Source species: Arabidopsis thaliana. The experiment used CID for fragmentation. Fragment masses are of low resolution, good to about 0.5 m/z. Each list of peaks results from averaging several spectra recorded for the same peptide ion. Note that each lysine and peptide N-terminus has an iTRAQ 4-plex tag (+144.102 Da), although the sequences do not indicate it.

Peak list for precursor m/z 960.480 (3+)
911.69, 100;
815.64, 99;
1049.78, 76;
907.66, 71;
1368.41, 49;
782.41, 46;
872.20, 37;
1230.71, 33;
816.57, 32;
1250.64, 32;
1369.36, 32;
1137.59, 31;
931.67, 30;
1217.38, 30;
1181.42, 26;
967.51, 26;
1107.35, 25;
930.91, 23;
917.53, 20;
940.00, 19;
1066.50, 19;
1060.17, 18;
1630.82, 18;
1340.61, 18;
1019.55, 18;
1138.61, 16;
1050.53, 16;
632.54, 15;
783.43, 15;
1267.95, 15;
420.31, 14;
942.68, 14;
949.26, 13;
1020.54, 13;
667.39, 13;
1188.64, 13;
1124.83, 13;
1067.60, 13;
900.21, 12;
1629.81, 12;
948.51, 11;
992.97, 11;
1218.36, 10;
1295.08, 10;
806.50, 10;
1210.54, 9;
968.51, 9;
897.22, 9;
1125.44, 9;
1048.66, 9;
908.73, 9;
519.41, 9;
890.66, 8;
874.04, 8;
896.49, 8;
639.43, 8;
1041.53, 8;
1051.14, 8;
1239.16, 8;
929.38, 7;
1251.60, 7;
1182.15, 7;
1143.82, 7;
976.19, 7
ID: GGSTGYDNAVALPAGGRGDEEELVKE (confidence 99%)
Molecular formula: C116[13C]6H195N33[15N]2O45
Theoretical neutral mass: 2878.4188 Da
Cleavages seen: 17 of 25
Organism: Arabidopsis thaliana
Stretches of unproven order: G1-S3, P13-D19
Ion assignments: y2 at 420.31, y3 at 519.41, y4 at 632.54, a6 at 639.43, b6 at 667.39, b7 at 782.41, b7 M+1 at 783.43, y14^2+ at 815.64, y15^2+ at 872.20, y6 at 890.66, b8 at 896.49, y16^2+ at 907.66, b25^3+ at 911.69, b19^2+ at 930.91, b9 at 967.51, b9 M+1 at 968.51, y18^2+ at 992.97, y7 at 1019.55, y7 M+1 at 1020.54, y19^2+ at 1049.78, b21-18^2+ at 1051.14, b21^2+ at 1060.17, b10 at 1066.50, b10 M+1 at 1067.60, y20^2+ at 1107.35, b22^2+ at 1124.83, b11 at 1137.59, b11 M+1 at 1138.61, b23^2+ at 1181.42, y21^2+ at 1188.64, y22^2+ at 1217.38, b24^2+ at 1230.71, b12 at 1250.64, b12 M+1 at 1251.60, y23^2+ at 1267.95, y14 at 1629.81